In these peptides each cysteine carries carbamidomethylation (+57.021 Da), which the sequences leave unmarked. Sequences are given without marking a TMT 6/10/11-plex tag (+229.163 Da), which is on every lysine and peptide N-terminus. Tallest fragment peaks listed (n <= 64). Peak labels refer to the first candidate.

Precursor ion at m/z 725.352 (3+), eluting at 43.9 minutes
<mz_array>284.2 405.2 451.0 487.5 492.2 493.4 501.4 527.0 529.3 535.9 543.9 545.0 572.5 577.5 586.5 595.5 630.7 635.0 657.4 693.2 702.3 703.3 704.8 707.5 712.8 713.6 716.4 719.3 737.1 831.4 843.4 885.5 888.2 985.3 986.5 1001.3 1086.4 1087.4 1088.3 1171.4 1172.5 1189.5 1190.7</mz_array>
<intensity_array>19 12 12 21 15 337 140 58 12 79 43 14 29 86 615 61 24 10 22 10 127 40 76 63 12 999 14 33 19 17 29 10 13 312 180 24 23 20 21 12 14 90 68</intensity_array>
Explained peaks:
y6 702.3
y9 985.3
y9 2+ 493.4
y10 1086.4
y10 2+ 543.9
b4 657.4
b6 843.4
b8 1001.3
b8 2+ 501.4
b10 1189.5
b9-H2O 2+ 535.9
p-H2O 3+ 719.3
y6 isotope 703.3
y9 isotope 986.5
y10 isotope 1087.4
Peptide: EAVQGEGTSTPGEPEATER (confidence 0.99)
Modifications: only the fixed ones
Chemical formula: C86[13C]4H145N24[15N]O37
Calculated mass: 2173.0338 Da
Intensity explained: 39%
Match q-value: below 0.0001
Species: Mus musculus
Measured neutral mass: 2173.034 Da

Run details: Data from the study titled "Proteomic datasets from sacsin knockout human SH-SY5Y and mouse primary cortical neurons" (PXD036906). Sample species: Mus musculus. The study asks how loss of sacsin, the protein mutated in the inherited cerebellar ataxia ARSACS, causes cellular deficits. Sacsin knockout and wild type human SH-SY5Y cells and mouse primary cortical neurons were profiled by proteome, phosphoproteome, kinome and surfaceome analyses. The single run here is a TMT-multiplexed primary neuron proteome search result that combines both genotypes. Enzyme: trypsin. Fragmentation type: CID. MS2 resolution: low (0.5 m/z tolerance).